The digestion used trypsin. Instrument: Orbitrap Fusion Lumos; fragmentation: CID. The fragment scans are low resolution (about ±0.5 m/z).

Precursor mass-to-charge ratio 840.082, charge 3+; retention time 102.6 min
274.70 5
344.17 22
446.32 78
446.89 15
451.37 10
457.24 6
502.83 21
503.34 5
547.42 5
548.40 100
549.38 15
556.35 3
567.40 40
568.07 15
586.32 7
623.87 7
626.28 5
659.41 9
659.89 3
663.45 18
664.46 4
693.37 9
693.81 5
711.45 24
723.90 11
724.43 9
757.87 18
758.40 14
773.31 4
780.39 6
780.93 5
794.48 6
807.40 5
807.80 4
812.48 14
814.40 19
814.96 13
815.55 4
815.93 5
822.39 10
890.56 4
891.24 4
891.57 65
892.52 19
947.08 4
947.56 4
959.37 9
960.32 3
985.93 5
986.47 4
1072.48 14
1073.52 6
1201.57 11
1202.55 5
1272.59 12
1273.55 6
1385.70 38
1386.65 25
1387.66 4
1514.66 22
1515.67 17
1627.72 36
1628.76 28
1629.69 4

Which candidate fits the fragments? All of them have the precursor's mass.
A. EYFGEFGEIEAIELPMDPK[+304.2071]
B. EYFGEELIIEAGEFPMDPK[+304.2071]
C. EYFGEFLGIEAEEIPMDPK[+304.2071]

EYFGEFGEIEAIELPMDPK[+304.2071] (A). Matches (b and y ions) = 23 for A, 10 for B and 15 for C.

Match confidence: 0.99
Fragment matches: y2 548.40; y5^2 446.32; y5 891.57; y7^2 567.40; b12 1385.70; b14 1627.72; b14 iso1 1628.76; b12 iso1 1386.65; b13 1514.66; y6^2 502.83; y5 iso1 892.52; b14^2 814.40; y3 663.45; b13^2 757.87; b13 iso1 1515.67; y2 iso1 549.38; b9 1072.48; b11 1272.59; y10^2 723.90; b10 1201.57; y1 451.37; b12^2 693.37; b8 959.37; y9^2 659.41; y8^2 623.87; b11 iso1 1273.55; y11^2 780.39; b9 iso1 1073.52; y4 794.48; b10 iso1 1202.55; y2^2 274.70; b5 626.28; b17^2 985.93; y14^2 947.08; b6 773.31; y3 iso1 664.46; b8 iso1 960.32